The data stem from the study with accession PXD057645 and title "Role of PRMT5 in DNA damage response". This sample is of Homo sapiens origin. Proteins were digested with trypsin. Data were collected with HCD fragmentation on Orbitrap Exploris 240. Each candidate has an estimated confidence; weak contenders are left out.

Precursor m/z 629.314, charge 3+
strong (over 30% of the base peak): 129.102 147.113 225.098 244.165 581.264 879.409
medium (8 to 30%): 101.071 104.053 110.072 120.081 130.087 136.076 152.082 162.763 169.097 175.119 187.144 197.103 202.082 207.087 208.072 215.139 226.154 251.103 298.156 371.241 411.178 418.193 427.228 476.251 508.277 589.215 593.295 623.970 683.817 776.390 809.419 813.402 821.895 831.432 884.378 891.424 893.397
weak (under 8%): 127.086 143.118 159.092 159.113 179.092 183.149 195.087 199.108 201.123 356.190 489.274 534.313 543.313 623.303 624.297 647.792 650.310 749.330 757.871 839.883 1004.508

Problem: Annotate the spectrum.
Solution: 101.071 -> imm. Q; 104.053 -> imm. M; 110.072 -> imm. H; 129.102 -> y1-H2O; 130.087 -> y1-NH3; 147.113 -> y1; 159.092 -> imm. W; 197.103 -> a2; 207.087 -> b2-H2O; 225.098 -> b2; 226.154 -> y2-H2O; 244.165 -> y2; 411.178 -> b3; 476.251 -> y4; 623.303 -> p-H2O(3+); 647.792 -> b11-NH3(2+); 776.390 -> y7; 891.424 -> y8; 1004.508 -> y9

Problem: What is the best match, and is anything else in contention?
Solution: SHWKSQQLDSNVTMPK (confidence 99%)

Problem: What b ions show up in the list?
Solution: b2 and b3.

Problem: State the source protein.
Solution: Gem-associated protein 2 (GEMIN2, O14893), residues 122 to 137.

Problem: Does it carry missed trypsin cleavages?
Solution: 1, C-terminal to K4.